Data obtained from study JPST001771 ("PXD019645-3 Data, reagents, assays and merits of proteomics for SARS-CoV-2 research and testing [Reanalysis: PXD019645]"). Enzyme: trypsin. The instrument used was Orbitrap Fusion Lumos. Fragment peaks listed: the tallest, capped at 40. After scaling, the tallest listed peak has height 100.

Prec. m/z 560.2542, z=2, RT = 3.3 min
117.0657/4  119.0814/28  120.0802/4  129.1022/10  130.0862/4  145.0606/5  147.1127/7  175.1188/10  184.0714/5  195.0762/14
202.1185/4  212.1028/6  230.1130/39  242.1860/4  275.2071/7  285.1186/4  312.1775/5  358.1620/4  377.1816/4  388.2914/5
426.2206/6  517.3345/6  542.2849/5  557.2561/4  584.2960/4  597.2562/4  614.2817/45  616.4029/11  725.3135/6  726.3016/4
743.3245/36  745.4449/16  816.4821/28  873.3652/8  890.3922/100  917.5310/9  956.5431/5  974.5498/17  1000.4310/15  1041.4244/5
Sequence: TQFEGMNHR (99%)
Monoisotopic mass: 1118.4927 Da
Explained intensity: 59%
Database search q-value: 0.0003
Order not shown by the fragments: T1-Q2
Marked peaks: 175.1188 y1; 312.1775 y2; 426.2206 y3; 557.2561 y4; 614.2817 y5; 743.3245 y6; 890.3922 y7; 230.1130 b2; 377.1816 b3; 597.2562 y5-NH3; 725.3135 y6-H2O; 726.3016 y6-NH3; 873.3652 y7-NH3; 1000.4310 y8-H2O; 212.1028 b2-H2O; 202.1185 a2; 120.0802 immonium F